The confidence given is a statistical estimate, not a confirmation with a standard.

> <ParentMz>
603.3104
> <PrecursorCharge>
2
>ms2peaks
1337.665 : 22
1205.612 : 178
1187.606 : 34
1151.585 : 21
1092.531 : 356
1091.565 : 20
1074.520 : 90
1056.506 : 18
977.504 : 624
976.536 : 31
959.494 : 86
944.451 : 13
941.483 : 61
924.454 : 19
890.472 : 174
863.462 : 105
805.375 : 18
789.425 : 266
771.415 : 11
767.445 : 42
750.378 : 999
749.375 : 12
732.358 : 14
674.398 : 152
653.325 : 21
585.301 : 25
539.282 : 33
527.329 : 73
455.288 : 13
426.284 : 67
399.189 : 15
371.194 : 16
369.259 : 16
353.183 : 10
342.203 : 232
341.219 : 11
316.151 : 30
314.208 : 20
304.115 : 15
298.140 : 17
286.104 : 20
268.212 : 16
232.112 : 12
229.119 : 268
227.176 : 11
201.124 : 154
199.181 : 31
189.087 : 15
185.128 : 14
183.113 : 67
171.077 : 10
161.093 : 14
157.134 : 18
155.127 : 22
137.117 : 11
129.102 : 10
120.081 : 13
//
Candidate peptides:
1. LDSTDFTGTIK(+8) (prob. 99%)
Formula: C46[13C]6H84N10[15N]2O20 | Monoisotopic mass: 1204.6067 Da | Error: -0.4 ppm | Share of listed intensity explained: 58% | Cleavages seen: 10 of 10 | Neutral mass: 1204.606 Da | Residues whose order the peaks leave open: none
Matched peaks: 120.08 immonium F, 137.12 y1-H2O, 155.13 y1, 161.09 int. ST-CO, 171.08 int. ST-H2O, 189.09 int. ST, 201.12 a2, 229.12 b2, 268.21 y2, 286.10 int. DST-H2O, 298.14 b3-H2O, 304.12 int. DST, 316.15 b3, 369.26 y3, 399.19 b4-H2O, 426.28 y4, 527.33 y5, 674.40 y6, 771.42 y7-H2O, 789.43 y7, 890.47 y8, 959.49 y9-H2O, 977.50 y9, 1074.52 y10-H2O, 1092.53 y10, 1205.61 parent

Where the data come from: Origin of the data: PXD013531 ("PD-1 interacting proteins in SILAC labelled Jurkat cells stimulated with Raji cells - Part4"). Sample organism: Homo sapiens. Conditions of this sample: strain: Jurkat T cells with heavy-labelled Raji B cells; material: PD-1-OST affinity-purified complexes from cell lysate; extract: Strep-Tactin affinity purification. Proteolysis: trypsin. Acquired on Orbitrap Fusion Lumos. Multiply charged fragments may be listed at their singly charged m/z, since the data were charge-deconvoluted.